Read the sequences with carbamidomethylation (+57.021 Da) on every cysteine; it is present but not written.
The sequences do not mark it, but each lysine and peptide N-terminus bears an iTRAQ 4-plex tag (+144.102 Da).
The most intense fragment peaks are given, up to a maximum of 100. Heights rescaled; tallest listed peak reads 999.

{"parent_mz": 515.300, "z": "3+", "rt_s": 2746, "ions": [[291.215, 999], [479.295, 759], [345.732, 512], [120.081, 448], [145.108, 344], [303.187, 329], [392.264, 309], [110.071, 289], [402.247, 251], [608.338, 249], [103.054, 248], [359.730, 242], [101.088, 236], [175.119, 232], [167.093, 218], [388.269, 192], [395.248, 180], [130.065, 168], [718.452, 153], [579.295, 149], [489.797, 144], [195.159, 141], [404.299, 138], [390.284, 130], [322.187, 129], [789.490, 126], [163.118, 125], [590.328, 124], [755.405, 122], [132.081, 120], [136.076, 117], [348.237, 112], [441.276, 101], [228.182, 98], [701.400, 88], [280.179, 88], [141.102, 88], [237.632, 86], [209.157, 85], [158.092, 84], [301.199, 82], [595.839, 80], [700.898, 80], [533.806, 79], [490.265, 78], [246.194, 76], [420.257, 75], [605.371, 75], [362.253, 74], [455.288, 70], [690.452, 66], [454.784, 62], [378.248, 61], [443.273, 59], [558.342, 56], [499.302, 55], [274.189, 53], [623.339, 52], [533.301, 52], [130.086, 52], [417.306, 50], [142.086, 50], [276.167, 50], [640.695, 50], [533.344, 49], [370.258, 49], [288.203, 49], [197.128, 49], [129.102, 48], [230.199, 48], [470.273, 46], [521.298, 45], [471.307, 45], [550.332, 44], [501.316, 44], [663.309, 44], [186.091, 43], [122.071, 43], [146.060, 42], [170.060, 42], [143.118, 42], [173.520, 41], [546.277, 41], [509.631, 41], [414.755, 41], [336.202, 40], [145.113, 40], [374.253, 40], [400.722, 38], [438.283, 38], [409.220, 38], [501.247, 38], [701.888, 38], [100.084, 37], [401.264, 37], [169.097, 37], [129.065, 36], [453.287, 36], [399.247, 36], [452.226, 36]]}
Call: KMGLAFESTK
Conf.: confident, 99%
Calculated monoisotopic mass: 1542.8805 Da
Share of listed intensity explained: 41%
Backbone bonds with an ion: 8 of 9
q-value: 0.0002
Measured neutral mass: 1542.878 Da
Matched peaks: 291.215 -> y1, 392.264 -> y2, 479.295 -> y3, 608.338 -> y4, 755.405 -> y5, 417.306 -> b1, 209.157 -> b1^2, 605.371 -> b3, 303.187 -> b3^2, 718.452 -> b4, 359.730 -> b4^2, 789.490 -> b5, 395.248 -> b5^2, 533.301 -> b7^2, 274.189 -> y1-NH3, 374.253 -> y2-H2O, 590.328 -> y4-H2O, 490.265 -> y8-NH3^2, 509.631 -> prec-NH3^3, 120.081 -> imm F, 145.108 -> whole tag

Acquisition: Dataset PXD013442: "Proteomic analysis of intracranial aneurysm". Taxon: Homo sapiens. Pooled tissue disrupted in liquid nitrogen, lysed in 0.5% SDS/100 mM TEAB, BCA assay; serum pooled and depleted with MARS-14 column; iTRAQ labelling; LC-MS/MS on LTQ Orbitrap. Sample details: material: brain vessel tissue; groups in itraq mix: control and three intracranial aneurysm subgroups (pooled). The digesting enzyme was trypsin. Data were collected with HCD fragmentation on LTQ Orbitrap.